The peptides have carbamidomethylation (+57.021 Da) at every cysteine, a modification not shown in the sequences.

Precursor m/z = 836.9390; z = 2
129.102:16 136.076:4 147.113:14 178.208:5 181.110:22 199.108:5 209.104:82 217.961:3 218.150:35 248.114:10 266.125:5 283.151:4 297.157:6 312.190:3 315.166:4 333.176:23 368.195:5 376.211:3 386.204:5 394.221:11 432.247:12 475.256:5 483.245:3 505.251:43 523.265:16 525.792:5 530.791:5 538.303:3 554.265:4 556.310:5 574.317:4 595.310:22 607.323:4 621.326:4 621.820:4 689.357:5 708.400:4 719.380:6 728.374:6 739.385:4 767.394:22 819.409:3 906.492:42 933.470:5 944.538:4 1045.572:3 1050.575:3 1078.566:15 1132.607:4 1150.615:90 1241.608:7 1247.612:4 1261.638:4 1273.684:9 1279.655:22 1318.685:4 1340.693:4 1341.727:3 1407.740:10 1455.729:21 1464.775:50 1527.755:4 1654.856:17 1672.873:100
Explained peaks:
147.11,y1 +K
218.15,y2 +A
333.18,y3 +D
432.25,y4 +V
595.31,y5 +Y
708.40,y6 +I
906.49,y8 +PT
1150.62,y10 +PF
1279.66,y11 +E
1407.74,y12 +K
1464.78,y13 +G
209.10,b2 +HA
266.13,b3 +G
394.22,b4 +K
523.27,b5 +E
767.39,b7 +PF
483.25,b9^2 +PT
1078.57,b10 +I
621.33,b11^2 +Y
1340.69,b12 +V
1455.73,b13 +D
728.37,b13^2
129.10,y1-H2O
315.17,y3-H2O
1132.61,y10-H2O
1261.64,y11-H2O
248.11,b3-H2O
376.21,b4-H2O
505.25,b5-H2O
530.79,b10-H2O^2
181.11,a2
739.39,a7
1050.58,a10
1672.87,precursor
199.11,internal PT
312.19,internal PTI
386.20,internal AGKE
475.26,internal PTIY
556.31,internal PFPTI
719.38,internal PFPTIY
136.08,immonium Y
Proposed sequence: HAGKEPFPTIYVDAK
Estimated confidence: 0.99
Modified residues: none; Molecular formula: C78H117N19O22; Cleavages seen: 11 of 14; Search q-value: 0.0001; Precursor neutral mass: 1671.863 Da; Order not fixed by the main ion series: H1-A2, P6-F7, P8-T9

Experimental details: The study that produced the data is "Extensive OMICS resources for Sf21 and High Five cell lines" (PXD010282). The study covers Spodoptera frugiperda and Trichoplusia ni. Recorded for this sample: strain: High Five; material: cells; extract: tryptic peptides, high pH reversed-phase prefractionated; method: MaxQuant Andromeda peak list, HCD FTMS. Cleavage enzyme: trypsin. Fragments with a clear isotope pattern were recalculated as singly charged ions.